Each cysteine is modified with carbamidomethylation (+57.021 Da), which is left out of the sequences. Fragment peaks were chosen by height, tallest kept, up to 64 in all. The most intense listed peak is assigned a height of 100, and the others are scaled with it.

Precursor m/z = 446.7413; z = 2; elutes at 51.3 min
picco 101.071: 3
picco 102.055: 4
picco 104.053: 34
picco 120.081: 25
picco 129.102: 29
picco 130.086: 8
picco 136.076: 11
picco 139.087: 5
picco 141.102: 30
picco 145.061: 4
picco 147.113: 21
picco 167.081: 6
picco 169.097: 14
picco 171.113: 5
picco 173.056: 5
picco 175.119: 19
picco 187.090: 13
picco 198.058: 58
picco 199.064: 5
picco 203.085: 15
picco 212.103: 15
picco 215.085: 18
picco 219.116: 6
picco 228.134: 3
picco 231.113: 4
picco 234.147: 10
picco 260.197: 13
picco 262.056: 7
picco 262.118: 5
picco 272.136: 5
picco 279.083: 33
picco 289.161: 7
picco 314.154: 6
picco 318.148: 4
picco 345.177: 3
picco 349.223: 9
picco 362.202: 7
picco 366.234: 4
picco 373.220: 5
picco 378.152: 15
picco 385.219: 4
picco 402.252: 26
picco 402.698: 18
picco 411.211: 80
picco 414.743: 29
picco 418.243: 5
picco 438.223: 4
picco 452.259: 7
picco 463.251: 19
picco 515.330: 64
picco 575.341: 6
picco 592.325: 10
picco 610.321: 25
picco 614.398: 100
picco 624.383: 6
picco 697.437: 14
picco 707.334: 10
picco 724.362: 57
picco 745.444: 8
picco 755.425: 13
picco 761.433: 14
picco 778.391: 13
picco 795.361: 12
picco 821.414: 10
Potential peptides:
1) MM(ox)VILNR: 80%
2) M(ox)MVILNR: 15%
Same sequence; the site is what is uncertain.
Measured neutral mass: 891.468 Da
Peak assignments (first sequence):
- y1, 175.12
- y2, 289.16
- y4, 515.33
- y5, 614.40
- y6, 761.43
- b2, 279.08
- b3, 378.15
- y2-NH3, 272.14
- y3-NH3, 385.22
- y6-CH4SO, 697.44
- b2-CH4SO, 215.09
- b3-CH4SO, 314.15
- precursor-CH4SO++, 414.74
- precursor-NH3++, 438.22
- imm M, 104.05

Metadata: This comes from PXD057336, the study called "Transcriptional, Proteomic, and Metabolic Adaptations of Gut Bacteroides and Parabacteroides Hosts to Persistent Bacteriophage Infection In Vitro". The peptides result from digestion with trypsin. Fragmentation by HCD; spectra measured on Orbitrap Exploris 480.